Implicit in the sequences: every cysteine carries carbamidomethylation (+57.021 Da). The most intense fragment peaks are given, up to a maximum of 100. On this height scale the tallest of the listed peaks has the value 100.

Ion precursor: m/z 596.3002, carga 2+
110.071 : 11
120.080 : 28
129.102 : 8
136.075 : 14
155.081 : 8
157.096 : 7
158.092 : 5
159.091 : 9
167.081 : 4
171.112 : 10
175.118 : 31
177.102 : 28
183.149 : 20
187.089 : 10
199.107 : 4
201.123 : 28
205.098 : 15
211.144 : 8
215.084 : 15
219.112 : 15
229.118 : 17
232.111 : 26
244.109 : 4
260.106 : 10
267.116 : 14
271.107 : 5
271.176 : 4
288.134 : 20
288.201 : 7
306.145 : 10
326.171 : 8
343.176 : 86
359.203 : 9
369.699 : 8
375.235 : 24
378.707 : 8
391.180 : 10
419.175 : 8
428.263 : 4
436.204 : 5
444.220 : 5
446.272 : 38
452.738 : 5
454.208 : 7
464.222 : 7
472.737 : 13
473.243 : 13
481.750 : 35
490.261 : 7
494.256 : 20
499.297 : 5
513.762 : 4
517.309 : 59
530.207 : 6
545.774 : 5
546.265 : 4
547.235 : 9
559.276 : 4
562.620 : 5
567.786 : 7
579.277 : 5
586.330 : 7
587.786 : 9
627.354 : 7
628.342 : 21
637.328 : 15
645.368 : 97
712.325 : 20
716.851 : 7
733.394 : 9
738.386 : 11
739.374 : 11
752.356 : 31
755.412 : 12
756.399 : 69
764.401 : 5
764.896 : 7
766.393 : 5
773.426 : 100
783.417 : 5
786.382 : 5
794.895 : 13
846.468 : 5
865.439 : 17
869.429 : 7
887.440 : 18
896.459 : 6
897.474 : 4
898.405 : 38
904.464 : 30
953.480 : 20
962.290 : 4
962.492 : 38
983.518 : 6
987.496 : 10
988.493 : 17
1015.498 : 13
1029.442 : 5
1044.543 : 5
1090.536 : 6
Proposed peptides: {"GFT[Dehydrated]MQQAASLR": 0.90}
Mods: dehydration on T3 | Molecular formula: C51H82N16O15S | Precursor error: -0.7 ppm | Share of listed intensity explained: 53% | Bonds covered: 10 of 10 | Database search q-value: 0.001 | Protein match: Retinaldehyde-binding protein 1 (RLBP1, P12271) | Residues: 206-216 | Organism: Homo sapiens
Fragment assignments:
ion	m/z
y7	773.426
y6	645.368
y7-NH3	756.399
y5	517.309
y4	446.272
y1	175.118
y8	904.464
a2	177.102
int SL	201.123
imm. F	120.080
int MQ-CO	232.111
y3	375.235
y6-NH3	628.342
b3	288.134
y9 2+	494.256
y8-NH3	887.440
b2	205.098
int T[Dehydrated]M	215.084
y7-H2O	755.412
y9	987.496
int MQ	260.106
b2-H2O	187.089
a4	391.180
b5	547.235
precursor-NH3 2+	587.786
b4	419.175
y7-NH3 2+	378.707
y2	288.201
y10 2+	567.786
y6-H2O	627.354
b5-NH3	530.207
y5-H2O	499.297
y8 2+	452.738
y8-NH3 2+	444.220
y1-NH3	158.092
y2-NH3	271.176
y10-NH3 2+	559.276
y4-H2O	428.263

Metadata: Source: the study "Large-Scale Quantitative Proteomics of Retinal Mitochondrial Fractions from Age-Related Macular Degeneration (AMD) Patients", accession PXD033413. Derived from Homo sapiens. Recorded for this sample: material: retinal pigment epithelium, organelle-enriched fraction; clinical group: no AMD (Minnesota Grading System stage 1). The proteins had been digested by trypsin. These spectra were measured on Orbitrap Fusion Lumos.